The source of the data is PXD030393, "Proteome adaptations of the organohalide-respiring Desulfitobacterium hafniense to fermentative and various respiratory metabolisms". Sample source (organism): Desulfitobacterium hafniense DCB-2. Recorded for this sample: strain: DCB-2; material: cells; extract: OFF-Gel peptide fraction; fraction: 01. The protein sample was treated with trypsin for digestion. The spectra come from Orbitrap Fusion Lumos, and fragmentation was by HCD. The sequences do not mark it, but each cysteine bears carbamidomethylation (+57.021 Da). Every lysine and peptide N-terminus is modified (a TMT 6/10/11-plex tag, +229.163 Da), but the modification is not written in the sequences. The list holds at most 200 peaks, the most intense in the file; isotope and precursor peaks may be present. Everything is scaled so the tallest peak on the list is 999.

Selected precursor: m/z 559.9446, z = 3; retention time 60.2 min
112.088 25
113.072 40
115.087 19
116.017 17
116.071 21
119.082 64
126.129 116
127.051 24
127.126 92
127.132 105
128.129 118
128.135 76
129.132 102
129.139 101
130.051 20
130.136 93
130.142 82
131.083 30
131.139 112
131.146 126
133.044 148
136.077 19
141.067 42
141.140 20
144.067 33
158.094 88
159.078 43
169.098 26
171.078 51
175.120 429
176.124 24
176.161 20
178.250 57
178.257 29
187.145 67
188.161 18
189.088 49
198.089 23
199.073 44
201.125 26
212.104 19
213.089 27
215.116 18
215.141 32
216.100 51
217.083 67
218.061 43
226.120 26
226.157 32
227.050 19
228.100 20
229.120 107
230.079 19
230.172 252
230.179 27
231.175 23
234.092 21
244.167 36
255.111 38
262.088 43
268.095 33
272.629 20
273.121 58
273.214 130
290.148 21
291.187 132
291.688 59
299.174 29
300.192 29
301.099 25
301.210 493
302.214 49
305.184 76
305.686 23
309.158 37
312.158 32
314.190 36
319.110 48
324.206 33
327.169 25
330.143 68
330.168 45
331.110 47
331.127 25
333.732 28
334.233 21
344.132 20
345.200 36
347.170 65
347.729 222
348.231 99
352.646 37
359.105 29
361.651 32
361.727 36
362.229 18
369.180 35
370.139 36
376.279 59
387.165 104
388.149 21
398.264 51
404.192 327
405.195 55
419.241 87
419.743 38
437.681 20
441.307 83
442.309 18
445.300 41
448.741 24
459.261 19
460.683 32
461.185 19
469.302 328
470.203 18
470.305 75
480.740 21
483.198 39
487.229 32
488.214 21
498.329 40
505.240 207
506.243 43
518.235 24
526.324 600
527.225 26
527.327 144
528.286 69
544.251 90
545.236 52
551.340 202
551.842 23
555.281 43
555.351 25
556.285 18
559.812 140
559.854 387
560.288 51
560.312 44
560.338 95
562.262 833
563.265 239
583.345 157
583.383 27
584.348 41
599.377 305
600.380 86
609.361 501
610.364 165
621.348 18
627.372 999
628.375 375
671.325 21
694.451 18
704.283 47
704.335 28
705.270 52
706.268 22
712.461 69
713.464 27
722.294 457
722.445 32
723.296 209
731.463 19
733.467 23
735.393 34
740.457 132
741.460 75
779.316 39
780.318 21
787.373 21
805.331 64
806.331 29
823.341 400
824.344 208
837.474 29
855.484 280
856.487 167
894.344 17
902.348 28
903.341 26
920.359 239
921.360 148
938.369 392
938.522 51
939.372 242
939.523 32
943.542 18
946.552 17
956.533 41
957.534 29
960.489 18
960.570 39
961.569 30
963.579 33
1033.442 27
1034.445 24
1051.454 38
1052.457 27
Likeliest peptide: APAGTLDTCGTGGDR - very strong
Calculated mass: 1676.7991 Da
Matched intensity: 77%
Neutral mass: 1676.812 Da
Order not fixed by the main ion series: none
Annotation: 175.120 (y1 +R) | 290.148 (y2 +D) | 347.170 (y3 +G) | 404.192 (y4 +G) | 505.240 (y5 +T) | 562.262 (y6 +G) | 722.294 (y7 +C) | 361.651 (y7(2+)) | 823.341 (y8 +T) | 938.369 (y9 +D) | 1051.454 (y10 +L) | 301.210 (b1 +A) | 398.264 (b2 +P) | 469.302 (b3 +A) | 526.324 (b4 +G) | 627.372 (b5 +T) | 740.457 (b6 +L) | 855.484 (b7 +D) | 956.533 (b8 +T) | 158.094 (y1-NH3) | 273.121 (y2-NH3) | 330.143 (y3-NH3) | 387.165 (y4-NH3) | 487.229 (y5-H2O) | 488.214 (y5-NH3) | 544.251 (y6-H2O) | 545.236 (y6-NH3) | 272.629 (y6-H2O(2+)) | 704.283 (y7-H2O) | 705.270 (y7-NH3) | 352.646 (y7-H2O(2+)) | 805.331 (y8-H2O) | 920.359 (y9-H2O) | 460.683 (y9-H2O(2+)) | 1033.442 (y10-H2O) | 609.361 (b5-H2O) | 722.445 (b6-H2O) | 837.474 (b7-H2O) | 938.522 (b8-H2O) | 273.214 (a1) | 441.307 (a3) | 498.329 (a4) | 599.377 (a5) | 712.461 (a6) | 131.083 (int GT-CO) | 141.067 (int GT-H2O) | 159.078 (int GT) | 169.098 (int PA) | 187.145 (int TL-CO) | 189.088 (int DT-CO) | 198.089 (int GTG-H2O) | 199.073 (int DT-H2O) | 201.125 (int LD-CO) | 215.141 (int TL) | 216.100 (int GTG) | 217.083 (int DT) | 218.061 (int CG) | 226.120 (int PAG) | 229.120 (int LD) | 230.079 (int GGD) | 234.092 (int TC-CO) | 262.088 (int TC) | 301.099 (int TCG-H2O) | 312.158 (int TLD-H2O) | 319.110 (int TCG) | 327.169 (int PAGT) | 330.168 (int TLD) | 331.127 (int TGGD) | 555.281 (int PAGTLD) | 112.088 (imm R-NH3) | 133.044 (imm C(cam)) | 230.172 (intact tag) | 126.129 (reporter ion) | 127.126 (reporter ion) | 127.132 (reporter ion) | 128.129 (reporter ion) | 128.135 (reporter ion) | 129.132 (reporter ion) | 129.139 (reporter ion) | 130.136 (reporter ion) | 130.142 (reporter ion) | 131.139 (reporter ion) | 131.146 (reporter ion) | 176.124 (y1 M+1) | 231.175 (intact tag M+1) | 302.214 (b1 M+1) | 405.195 (y4 M+1) | 442.309 (a3 M+1) | 461.185 (y9-H2O(2+) M+1) | 470.305 (b3 M+1) | 506.243 (y5 M+1) | 527.327 (b4 M+1) | 556.285 (int PAGTLD M+1) | 563.265 (y6 M+1) | 600.380 (a5 M+1) | 610.364 (b5-H2O M+1) | 628.375 (b5 M+1) | 706.268 (y7-NH3 M+1) | 713.464 (a6 M+1) | 723.296 (y7 M+1) | 741.460 (b6 M+1) | 806.331 (y8-H2O M+1) | 824.344 (y8 M+1) | 856.487 (b7 M+1) | 921.360 (y9-H2O M+1) | 939.372 (y9 M+1) | 939.523 (b8-H2O M+1) | 957.534 (b8 M+1) | 1034.445 (y10-H2O M+1) | 1052.457 (y10 M+1)